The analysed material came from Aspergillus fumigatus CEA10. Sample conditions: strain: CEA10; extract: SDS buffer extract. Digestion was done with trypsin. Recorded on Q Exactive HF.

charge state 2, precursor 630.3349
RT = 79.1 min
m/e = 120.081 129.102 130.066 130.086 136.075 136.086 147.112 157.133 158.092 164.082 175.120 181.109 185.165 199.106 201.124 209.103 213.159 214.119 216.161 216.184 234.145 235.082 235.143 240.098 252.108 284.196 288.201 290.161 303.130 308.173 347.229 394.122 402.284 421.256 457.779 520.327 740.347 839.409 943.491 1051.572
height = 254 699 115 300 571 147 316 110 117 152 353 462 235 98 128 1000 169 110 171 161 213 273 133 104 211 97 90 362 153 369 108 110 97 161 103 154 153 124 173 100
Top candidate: HAVIVYDDLSK (high, 99%)
Modifications: none
Molecular formula: C57H90N14O18
Calculated monoisotopic mass: 1258.6558 Da
Mass error: -0.4 ppm
Intensity explained: 65%
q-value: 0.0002
Protein match: ATP synthase subunit alpha (ATP1, A0A9P8NLK0)
Protein positions: 342-352
Taxon: Aspergillus fumigatus
Observed mass: 1258.655 Da
Residues whose order the peaks leave open: H1-A2, Y6-D8
Interpreted peaks: 129.102 y1-H2O; 130.086 y1-NH3; 136.075 immonium Y; 147.112 y1; 181.109 a2; 185.165 VI-CO internal; 201.124 LS internal; 209.103 b2; 213.159 VI internal; 234.145 y2; 284.196 AVI internal; 290.161 b3-H2O; 308.173 b3; 347.229 y3; 394.122 YDD internal; 421.256 b4; 520.327 b5; 740.347 y6; 839.409 y7; 1051.572 y9